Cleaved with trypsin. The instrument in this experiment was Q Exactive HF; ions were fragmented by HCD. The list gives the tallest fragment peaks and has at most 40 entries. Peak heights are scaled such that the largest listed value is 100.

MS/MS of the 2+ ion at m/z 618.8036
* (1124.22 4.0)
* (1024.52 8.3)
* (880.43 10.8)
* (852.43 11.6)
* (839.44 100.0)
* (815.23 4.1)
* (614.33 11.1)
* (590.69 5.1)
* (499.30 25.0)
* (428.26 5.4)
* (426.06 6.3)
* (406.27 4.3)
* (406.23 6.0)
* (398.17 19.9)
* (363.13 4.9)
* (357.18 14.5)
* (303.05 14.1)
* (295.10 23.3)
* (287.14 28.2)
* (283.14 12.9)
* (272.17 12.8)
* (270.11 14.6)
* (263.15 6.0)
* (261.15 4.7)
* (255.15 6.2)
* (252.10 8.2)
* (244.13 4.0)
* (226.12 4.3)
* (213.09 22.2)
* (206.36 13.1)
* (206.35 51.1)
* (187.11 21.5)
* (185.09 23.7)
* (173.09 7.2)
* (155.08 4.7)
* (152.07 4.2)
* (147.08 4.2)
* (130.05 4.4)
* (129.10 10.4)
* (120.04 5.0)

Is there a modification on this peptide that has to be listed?
Modifications to report: none.

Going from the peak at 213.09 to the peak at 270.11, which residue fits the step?
The spacing of 57.02 matches glycine (G), whose residue mass is 57.02.

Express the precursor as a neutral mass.
1235.593 Da, obtained as 2 × (m/z − 1.00728).

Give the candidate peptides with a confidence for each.
1) DPGQPQDAGVPR, probability 99%

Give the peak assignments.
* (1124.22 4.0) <none>
* (1024.52 8.3) <y10>
* (880.43 10.8) <none>
* (852.43 11.6) <none>
* (839.44 100.0) <y8>
* (815.23 4.1) <none>
* (614.33 11.1) <y6>
* (590.69 5.1) <none>
* (499.30 25.0) <y5>
* (428.26 5.4) <y4>
* (426.06 6.3) <none>
* (406.27 4.3) <none>
* (406.23 6.0) <none>
* (398.17 19.9) <b4>
* (363.13 4.9) <none>
* (357.18 14.5) <none>
* (303.05 14.1) <none>
* (295.10 23.3) <none>
* (287.14 28.2) <none>
* (283.14 12.9) <internal-PGQ>
* (272.17 12.8) <y2>
* (270.11 14.6) <b3>
* (263.15 6.0) <none>
* (261.15 4.7) <none>
* (255.15 6.2) <y2-17>
* (252.10 8.2) <b3-18>
* (244.13 4.0) <none>
* (226.12 4.3) <internal-QP>
* (213.09 22.2) <b2>
* (206.36 13.1) <none>
* (206.35 51.1) <none>
* (187.11 21.5) <none>
* (185.09 23.7) <a2>
* (173.09 7.2) <none>
* (155.08 4.7) <internal-PG>
* (152.07 4.2) <none>
* (147.08 4.2) <none>
* (130.05 4.4) <none>
* (129.10 10.4) <none>
* (120.04 5.0) <none>

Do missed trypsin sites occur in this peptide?
No.

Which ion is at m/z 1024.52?
The m/z 1024.52 peak is y10, meaning the last 10 residues (GQPQDAGVPR), charge 1+.

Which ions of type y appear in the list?
y2, y4, y5, y6, y8 and y10.

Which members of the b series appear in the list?
b2, b3 and b4.